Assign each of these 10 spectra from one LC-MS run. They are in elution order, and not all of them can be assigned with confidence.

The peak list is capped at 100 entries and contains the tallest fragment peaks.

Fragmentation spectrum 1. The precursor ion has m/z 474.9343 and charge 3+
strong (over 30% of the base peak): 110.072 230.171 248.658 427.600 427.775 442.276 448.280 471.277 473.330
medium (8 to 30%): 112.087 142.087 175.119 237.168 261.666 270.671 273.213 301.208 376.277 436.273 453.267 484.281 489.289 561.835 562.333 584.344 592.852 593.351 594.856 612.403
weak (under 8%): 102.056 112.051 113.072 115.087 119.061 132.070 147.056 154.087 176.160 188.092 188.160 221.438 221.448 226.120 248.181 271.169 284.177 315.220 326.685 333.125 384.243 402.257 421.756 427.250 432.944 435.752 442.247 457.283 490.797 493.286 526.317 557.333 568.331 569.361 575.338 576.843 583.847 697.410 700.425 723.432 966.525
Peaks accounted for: 112.087 immonium R-NH3; 230.171 tag ion; 237.168 y2++; 273.213 a1; 301.208 b1; 315.220 y3++; 376.277 y1; 384.243 b2-H2O; 402.257 b2; 427.775 y5++; 442.276 precursor-H3PO4+++; 471.277 b3-H3PO4; 473.330 y2; 568.331 b4-H3PO4; 612.403 y3-NH3
Best candidate: [TMT6plex]-ATS[Phospho]PQRPK[TMT6plex] - 98%
Modified residues: a TMT 6/10/11-plex tag on the N-terminus, phosphorylation on S3 and a TMT 6/10/11-plex tag on K8; Share of listed intensity explained: 42%; Species: Mus musculus

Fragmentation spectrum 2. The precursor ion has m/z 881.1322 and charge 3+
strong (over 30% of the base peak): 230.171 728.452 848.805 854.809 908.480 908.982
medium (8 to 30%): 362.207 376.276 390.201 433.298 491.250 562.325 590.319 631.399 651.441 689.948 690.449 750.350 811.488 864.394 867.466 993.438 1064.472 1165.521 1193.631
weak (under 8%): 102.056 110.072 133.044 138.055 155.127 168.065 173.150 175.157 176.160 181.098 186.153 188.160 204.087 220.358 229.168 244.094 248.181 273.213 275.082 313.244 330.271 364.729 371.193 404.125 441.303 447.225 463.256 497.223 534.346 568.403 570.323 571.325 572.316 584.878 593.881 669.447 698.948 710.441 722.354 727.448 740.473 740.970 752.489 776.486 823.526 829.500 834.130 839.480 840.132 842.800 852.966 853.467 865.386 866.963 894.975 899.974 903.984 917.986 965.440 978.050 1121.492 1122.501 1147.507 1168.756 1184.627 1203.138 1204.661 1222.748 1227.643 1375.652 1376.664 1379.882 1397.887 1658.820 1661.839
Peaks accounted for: 102.056 immonium E; 133.044 immonium C(cam); 230.171 tag ion; 244.094 NE internal; 275.082 C[Carbamidomethyl]N internal; 362.207 a1; 364.729 y5++; 376.276 y1; 390.201 b1; 404.125 C[Carbamidomethyl]NE internal; 433.298 y2; 463.256 a2; 491.250 b2; 534.346 y3; 562.325 a3; 568.403 PIK[TMT6plex] internal; 584.878 y7-H3PO4++; 590.319 b3; 631.399 y4; 669.447 TPIK[TMT6plex] internal; 689.948 y9-H3PO4++; 690.449 y9-H3PO4++ iso1; 710.441 y5-H2O; 722.354 a4; 728.452 y5; 740.473 y10-H3PO4++; 740.970 y10-H3PO4++ iso1; 750.350 b4; 811.488 y6-H3PO4; 864.394 b5; 866.963 b11++; 867.466 b11++ iso1; 908.480 b12-H3PO4++; 908.982 b12-H3PO4++ iso1; 965.440 a6; 993.438 b6; 1064.472 b7; 1147.507 b8-H2O; 1165.521 b8; 1168.756 y7-H3PO4; 1375.652 b10; 1376.664 b10 iso1
Best candidate: [TMT6plex]-C[Carbamidomethyl]TVC[Carbamidomethyl]NEATPIK[TMT6plex]T[Phospho]PPTGK[TMT6plex] - 99%
Modified residues: a TMT 6/10/11-plex tag on the N-terminus, carbamidomethylation on C1, carbamidomethylation on C4, a TMT 6/10/11-plex tag on K11, phosphorylation on T12 and a TMT 6/10/11-plex tag on K17; Share of listed intensity explained: 66%; Species: Mus musculus

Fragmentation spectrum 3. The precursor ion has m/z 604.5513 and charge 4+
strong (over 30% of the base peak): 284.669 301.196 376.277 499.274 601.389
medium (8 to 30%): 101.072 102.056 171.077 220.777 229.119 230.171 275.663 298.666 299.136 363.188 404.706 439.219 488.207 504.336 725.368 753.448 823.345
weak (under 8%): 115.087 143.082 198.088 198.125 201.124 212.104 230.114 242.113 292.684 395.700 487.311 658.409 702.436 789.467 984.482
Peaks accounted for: 101.072 immonium Q; 102.056 immonium E; 201.124 VE-CO internal; 212.104 TQ-H2O internal; 229.119 VE internal; 230.114 TQ internal; 230.171 tag ion; 292.684 y3-NH3++; 301.196 y3++; 376.277 y1; 487.311 y2-NH3; 499.274 b3-H3PO4; 504.336 y2; 601.389 y3; 702.436 y4; 725.368 b5-H3PO4; 789.467 y5; 823.345 b5; 984.482 b8-H3PO4
Best candidate: [TMT6plex]-AES[Phospho]PETSAVESTQSTPQK[TMT6plex] - 90%
Modified residues: a TMT 6/10/11-plex tag on the N-terminus, phosphorylation on S3 and a TMT 6/10/11-plex tag on K18; Share of listed intensity explained: 61%; Species: Mus musculus

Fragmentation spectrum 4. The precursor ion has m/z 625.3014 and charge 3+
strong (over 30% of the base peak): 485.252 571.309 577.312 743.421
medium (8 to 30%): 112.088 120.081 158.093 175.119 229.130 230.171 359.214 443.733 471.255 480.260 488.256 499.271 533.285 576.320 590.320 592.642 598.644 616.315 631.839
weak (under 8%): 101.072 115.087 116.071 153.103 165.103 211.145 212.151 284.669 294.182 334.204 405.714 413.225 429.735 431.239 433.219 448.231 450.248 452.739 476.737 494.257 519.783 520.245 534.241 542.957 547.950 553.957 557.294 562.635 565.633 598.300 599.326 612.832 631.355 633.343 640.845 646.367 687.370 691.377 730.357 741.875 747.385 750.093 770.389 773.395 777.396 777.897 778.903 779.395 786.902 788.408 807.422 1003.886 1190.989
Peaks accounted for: 101.072 immonium Q; 112.088 immonium R-NH3; 120.081 immonium F; 158.093 y1-NH3; 175.119 y1; 230.171 tag ion; 359.214 b1; 433.219 y3-NH3; 443.733 b5++; 450.248 y3; 485.252 b6-H3PO4++; 488.256 b2; 533.285 y4-CH4SO; 534.241 b6++; 590.320 b8-H3PO4++; 592.642 precursor-H3PO4+++; 598.300 b3-H2O; 616.315 b3; 646.367 y5-CH4SO; 730.357 b4; 743.421 y6-CH4SO; 807.422 y6
Best candidate: [TMT6plex]-EEQNRT[Phospho]PLM[Oxidation]FQR - 99%
Modified residues: a TMT 6/10/11-plex tag on the N-terminus, phosphorylation on T6 and oxidation on M9; Share of listed intensity explained: 42%; Species: Mus musculus

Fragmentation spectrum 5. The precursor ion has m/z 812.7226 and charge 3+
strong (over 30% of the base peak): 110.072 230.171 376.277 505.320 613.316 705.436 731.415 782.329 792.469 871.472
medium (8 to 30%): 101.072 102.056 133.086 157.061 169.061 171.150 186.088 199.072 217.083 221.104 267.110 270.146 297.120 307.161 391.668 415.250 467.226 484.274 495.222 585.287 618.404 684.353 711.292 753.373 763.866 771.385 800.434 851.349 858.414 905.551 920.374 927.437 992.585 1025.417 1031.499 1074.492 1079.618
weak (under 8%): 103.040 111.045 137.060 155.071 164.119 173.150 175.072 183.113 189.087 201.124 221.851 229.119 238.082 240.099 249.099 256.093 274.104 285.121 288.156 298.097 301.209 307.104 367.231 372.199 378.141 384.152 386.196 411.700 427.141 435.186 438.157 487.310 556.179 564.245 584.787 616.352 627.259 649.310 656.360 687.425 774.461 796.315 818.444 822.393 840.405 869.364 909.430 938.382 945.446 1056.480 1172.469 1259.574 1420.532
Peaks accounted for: 101.072 immonium Q; 102.056 immonium E; 157.061 SS-H2O internal; 175.072 SS internal; 183.113 SL-H2O internal; 186.088 GQ internal; 189.087 SE-CO internal; 199.072 SE-H2O internal; 201.124 SL internal; 217.083 SE internal; 230.171 tag ion; 256.093 SEG-H2O internal; 270.146 SSL-H2O internal; 274.104 SEG internal; 288.156 SSL internal; 301.209 b1; 376.277 y1; 415.250 b2; 484.274 b3-H3PO4; 487.310 y2-H2O; 505.320 y2; 564.245 b3-H2O; 613.316 b4-H3PO4; 618.404 y3; 684.353 b5-H3PO4; 687.425 y4-H2O; 705.436 y4; 711.292 b4; 771.385 b6-H3PO4; 774.461 y5-H2O; 782.329 b5; 792.469 y5; 851.349 b6-H2O; 858.414 b7-H3PO4; 869.364 b6; 905.551 y6; 938.382 b7-H2O; 945.446 b8-H3PO4; 992.585 y7; 1025.417 b8-H2O; 1074.492 b9-H3PO4; 1079.618 y8; 1172.469 b9; 1259.574 b11-H3PO4
Best candidate: [TMT6plex]-ANS[Phospho]EASSSEGQSSLSSLEK[TMT6plex] - 99%
Modified residues: a TMT 6/10/11-plex tag on the N-terminus, phosphorylation on S3 and a TMT 6/10/11-plex tag on K19; Share of listed intensity explained: 62%; Species: Mus musculus

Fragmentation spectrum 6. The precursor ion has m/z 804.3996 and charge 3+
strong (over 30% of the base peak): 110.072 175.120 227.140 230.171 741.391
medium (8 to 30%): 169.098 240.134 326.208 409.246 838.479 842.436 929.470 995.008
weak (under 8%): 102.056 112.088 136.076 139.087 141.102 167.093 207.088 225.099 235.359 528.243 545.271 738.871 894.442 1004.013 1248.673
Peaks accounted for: 110.072 immonium H; 112.088 immonium R-NH3; 141.102 PA-CO internal; 169.098 PA internal; 175.120 y1; 207.088 HS-H2O internal; 225.099 HS internal; 227.140 b2; 326.208 b3; 409.246 b4-H2O; 528.243 y5-NH3; 545.271 y5; 741.391 y7; 838.479 b8-H3PO4; 842.436 y8; 894.442 y18-H3PO4++; 929.470 y9
Best candidate: [Acetyl]-ALVTVSRS[Phospho]PPASGHSTPVGPTDR - 65%; else [Acetyl]-ALVTVS[Phospho]RSPPASGHSTPVGPTDR - 10%; else [Acetyl]-ALVTVSRSPPAS[Phospho]GHSTPVGPTDR - 5%; else [Acetyl]-ALVT[Phospho]VSRSPPASGHSTPVGPTDR - 5%
Species: Mus musculus

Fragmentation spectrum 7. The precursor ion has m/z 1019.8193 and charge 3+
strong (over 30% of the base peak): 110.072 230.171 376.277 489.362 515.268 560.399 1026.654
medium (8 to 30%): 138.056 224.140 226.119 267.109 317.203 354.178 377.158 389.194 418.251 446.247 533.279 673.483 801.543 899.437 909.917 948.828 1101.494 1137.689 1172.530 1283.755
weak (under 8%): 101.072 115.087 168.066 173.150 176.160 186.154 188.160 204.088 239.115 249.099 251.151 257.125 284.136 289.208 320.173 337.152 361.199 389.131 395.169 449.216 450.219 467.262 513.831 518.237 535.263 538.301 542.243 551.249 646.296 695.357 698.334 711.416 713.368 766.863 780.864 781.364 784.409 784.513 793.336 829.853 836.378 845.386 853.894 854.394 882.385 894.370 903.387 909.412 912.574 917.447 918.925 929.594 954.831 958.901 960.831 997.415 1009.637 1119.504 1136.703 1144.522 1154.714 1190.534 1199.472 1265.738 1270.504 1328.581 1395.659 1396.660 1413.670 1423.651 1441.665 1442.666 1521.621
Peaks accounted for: 101.072 immonium Q; 110.072 immonium H; 226.119 QP internal; 230.171 tag ion; 239.115 HE-CO internal; 249.099 HE-H2O internal; 251.151 LH internal; 257.125 QQ internal; 267.109 HE internal; 289.208 a1; 317.203 b1; 354.178 QPQ internal; 376.277 y1; 377.158 HEQ-H2O internal; 389.131 ADSD internal; 395.169 HEQ internal; 418.251 a2; 446.247 b2; 467.262 PQQI internal; 489.362 y2; 513.831 y7++; 515.268 b3-H3PO4; 538.301 PQQIA internal; 560.399 y3; 673.483 y4; 713.368 b5-H3PO4; 784.409 b6-H3PO4; 784.513 y5-NH3; 793.336 b5-H2O; 801.543 y5; 854.394 a6; 882.385 b6; 899.437 b7-H3PO4; 912.574 y6-NH3; 929.594 y6; 997.415 b7; 1009.637 y7-NH3; 1026.654 y7; 1101.494 b9-H3PO4; 1137.689 y8-NH3; 1154.714 y8; 1172.530 b10-H3PO4; 1199.472 b9; 1265.738 y9-H2O; 1270.504 b10; 1283.755 y9
Best candidate: [TMT6plex]-SES[Phospho]PTADSDASS[Phospho]LHEQPQQIAIK[TMT6plex] - 55%; else [TMT6plex]-SES[Phospho]PTADSDAS[Phospho]SLHEQPQQIAIK[TMT6plex] - 20%; else [TMT6plex]-SESPT[Phospho]ADSDASS[Phospho]LHEQPQQIAIK[TMT6plex] - 15%; else [TMT6plex]-SESPT[Phospho]ADSDAS[Phospho]SLHEQPQQIAIK[TMT6plex] - 5%
Species: Mus musculus

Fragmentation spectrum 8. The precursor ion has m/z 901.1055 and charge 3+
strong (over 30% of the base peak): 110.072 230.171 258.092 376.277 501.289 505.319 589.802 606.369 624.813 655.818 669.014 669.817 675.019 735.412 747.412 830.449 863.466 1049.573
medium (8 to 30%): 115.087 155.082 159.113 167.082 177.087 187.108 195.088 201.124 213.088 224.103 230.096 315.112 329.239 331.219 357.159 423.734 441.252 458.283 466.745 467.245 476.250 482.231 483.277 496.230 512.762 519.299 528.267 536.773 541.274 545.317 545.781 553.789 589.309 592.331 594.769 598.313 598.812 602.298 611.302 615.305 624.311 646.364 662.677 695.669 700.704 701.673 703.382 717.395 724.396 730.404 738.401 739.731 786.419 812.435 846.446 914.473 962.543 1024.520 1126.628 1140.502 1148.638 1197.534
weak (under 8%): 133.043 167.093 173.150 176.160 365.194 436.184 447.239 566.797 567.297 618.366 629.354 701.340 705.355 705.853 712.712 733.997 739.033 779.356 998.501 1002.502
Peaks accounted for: 133.043 immonium C(cam); 230.171 tag ion; 315.112 GPC[Carbamidomethyl] internal; 329.239 b1; 357.159 PC[Carbamidomethyl]V internal; 376.277 y1; 458.283 b2; 505.319 y2; 545.317 b3; 606.369 y3; 618.366 a4; 646.364 b4; 717.395 y4-H2O; 735.412 y4; 747.412 b5; 830.449 b6-H3PO4; 846.446 y5-NH3; 863.466 y5; 962.543 y6; 1049.573 y7; 1140.502 b8; 1148.638 y8; 1197.534 b9
Best candidate: [TMT6plex]-VESTTT[Phospho]PDGPC[Carbamidomethyl]VVSVQETEK[TMT6plex] - 95%
Modified residues: a TMT 6/10/11-plex tag on the N-terminus, phosphorylation on T6, carbamidomethylation on C11 and a TMT 6/10/11-plex tag on K20; Share of listed intensity explained: 37%; Species: Mus musculus

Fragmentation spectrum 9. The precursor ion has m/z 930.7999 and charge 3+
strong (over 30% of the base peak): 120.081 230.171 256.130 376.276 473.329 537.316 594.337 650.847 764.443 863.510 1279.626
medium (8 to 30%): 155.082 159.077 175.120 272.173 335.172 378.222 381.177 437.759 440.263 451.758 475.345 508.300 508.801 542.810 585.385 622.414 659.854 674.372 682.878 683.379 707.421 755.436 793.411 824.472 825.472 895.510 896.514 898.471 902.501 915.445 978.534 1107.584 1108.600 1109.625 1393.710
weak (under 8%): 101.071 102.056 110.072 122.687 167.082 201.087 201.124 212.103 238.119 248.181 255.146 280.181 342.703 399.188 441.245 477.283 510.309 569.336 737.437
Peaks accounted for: 102.056 immonium E; 120.081 immonium F; 155.082 GP internal; 175.120 y1; 230.171 tag ion; 238.119 SPA-H2O internal; 255.146 y2-NH3; 256.130 SPA internal; 272.173 y2; 342.703 b4++; 378.222 b5++; 440.263 y4; 451.758 b6++; 508.300 b7++; 537.316 y5; 542.810 b8-H3PO4++; 569.336 b3-H2O; 594.337 y6; 650.847 b10-H3PO4++; 707.421 y7; 755.436 b5; 764.443 y8; 793.411 b13-H3PO4++; 863.510 y9; 902.501 b6; 915.445 b15-H3PO4++; 978.534 y10; 1107.584 y11; 1279.626 y13
Best candidate: [TMT6plex]-RNSPAFLS[Phospho]TDLGDEDVGLGPPAPR - 90%; else [TMT6plex]-RNSPAFLST[Phospho]DLGDEDVGLGPPAPR - 10%
Modified residues: a TMT 6/10/11-plex tag on the N-terminus and phosphorylation on S8; Share of listed intensity explained: 60%; Species: Mus musculus

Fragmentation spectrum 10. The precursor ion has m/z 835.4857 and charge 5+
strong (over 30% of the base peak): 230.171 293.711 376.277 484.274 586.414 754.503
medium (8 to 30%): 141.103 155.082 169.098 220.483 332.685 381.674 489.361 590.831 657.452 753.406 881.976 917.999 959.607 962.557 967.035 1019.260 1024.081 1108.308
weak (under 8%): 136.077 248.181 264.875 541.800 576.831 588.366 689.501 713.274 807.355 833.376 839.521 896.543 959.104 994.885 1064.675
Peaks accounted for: 141.103 AP-CO internal; 155.082 PG internal; 169.098 AP internal; 230.171 tag ion; 293.711 y3++; 376.277 y1; 484.274 b3-H3PO4; 489.361 y2; 586.414 y3; 657.452 y4; 753.406 b6-H3PO4; 754.503 y5; 833.376 b6-H2O; 839.521 PVK[TMT6plex]DLG internal; 881.976 b14-H3PO4++; 959.104 y15++; 959.607 y15++ iso1; 967.035 b16-H3PO4++; 994.885 b23+++
Best candidate: [TMT6plex]-GQS[Phospho]PTAPGPTK[TMT6plex]DQGAVLLGPVK[TMT6plex]DLGPVAPAPIK[TMT6plex] - 90%
Modified residues: a TMT 6/10/11-plex tag on the N-terminus, phosphorylation on S3, a TMT 6/10/11-plex tag on K11, a TMT 6/10/11-plex tag on K22 and a TMT 6/10/11-plex tag on K33; Share of listed intensity explained: 74%; Species: Mus musculus

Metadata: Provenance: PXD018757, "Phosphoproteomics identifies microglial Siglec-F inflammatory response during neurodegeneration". Organism: Mus musculus. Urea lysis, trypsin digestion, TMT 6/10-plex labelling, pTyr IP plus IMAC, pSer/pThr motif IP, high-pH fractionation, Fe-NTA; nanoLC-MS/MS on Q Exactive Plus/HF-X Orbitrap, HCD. Sample conditions: method: TMT labelled, phosphopeptide enrichment, LC-MS/MS. Digest: trypsin. Precursor fragmentation: HCD.